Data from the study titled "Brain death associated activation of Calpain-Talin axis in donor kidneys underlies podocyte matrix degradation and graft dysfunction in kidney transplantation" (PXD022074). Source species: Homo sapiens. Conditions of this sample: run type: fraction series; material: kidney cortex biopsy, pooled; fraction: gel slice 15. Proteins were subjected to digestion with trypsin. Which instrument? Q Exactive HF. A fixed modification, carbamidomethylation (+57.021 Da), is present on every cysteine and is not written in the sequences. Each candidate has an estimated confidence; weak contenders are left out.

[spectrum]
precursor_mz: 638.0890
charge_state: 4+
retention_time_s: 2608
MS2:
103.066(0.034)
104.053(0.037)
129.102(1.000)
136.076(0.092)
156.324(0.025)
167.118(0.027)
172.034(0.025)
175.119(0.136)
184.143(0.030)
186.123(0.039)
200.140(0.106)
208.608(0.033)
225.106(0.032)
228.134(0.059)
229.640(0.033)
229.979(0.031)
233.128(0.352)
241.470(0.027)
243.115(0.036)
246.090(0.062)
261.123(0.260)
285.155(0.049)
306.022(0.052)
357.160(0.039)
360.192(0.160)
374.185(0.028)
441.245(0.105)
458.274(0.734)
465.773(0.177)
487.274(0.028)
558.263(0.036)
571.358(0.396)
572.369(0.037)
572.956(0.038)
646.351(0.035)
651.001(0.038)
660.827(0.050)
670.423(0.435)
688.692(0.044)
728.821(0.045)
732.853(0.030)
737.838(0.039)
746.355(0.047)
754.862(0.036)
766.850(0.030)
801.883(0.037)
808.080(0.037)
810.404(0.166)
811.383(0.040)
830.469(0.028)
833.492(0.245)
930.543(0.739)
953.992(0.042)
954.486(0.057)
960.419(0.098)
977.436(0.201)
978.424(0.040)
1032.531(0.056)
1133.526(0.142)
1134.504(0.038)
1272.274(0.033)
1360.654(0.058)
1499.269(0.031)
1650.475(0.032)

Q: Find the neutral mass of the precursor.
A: First m/z − 1.00728, then × 4: 2548.327 Da.

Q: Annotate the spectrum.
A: 175.119: y1 +R; 458.274: y4 +PSV; 229.640: y4^2; 571.358: y5 +L; 670.423: y6 +V; 833.492: y7 +Y; 930.543: y8 +P; 465.773: y8^2; 953.992: y17^2; 374.185: b3 +KMN; 487.274: b4 +L; 660.827: b12^2; 746.355: b14^2 +NG; 810.404: b15^2 +K; 572.956: b16^3 +P; 441.245: y4-NH3; 243.115: b2-NH3; 357.160: b3-NH3; 737.838: b14-NH3^2; 801.883: b15-NH3^2; 186.123: int. GK; 200.140: int. NL-CO; 228.134: int. NL; 233.128: int. PY-CO; 246.090: int. MN; 261.123: int. PY; 285.155: int. NLG; 360.192: int. PYV; 104.053: imm. M; 136.076: imm. Y; 954.486: y17^2 iso1

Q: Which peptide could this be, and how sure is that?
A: KMNLGVGAYRDDNGKPYVLPSVR
ID confidence: 99%

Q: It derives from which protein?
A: Aspartate aminotransferase, mitochondrial (GOT2, P00505), residues 59 to 81.

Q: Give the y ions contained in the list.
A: y1, y4, y5, y6, y7, y8 and y17.

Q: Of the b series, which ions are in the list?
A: b3, b4, b12, b14, b15 and b16.

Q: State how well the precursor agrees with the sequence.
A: We calculate m/z 638.0878, so the error is +1.9 ppm.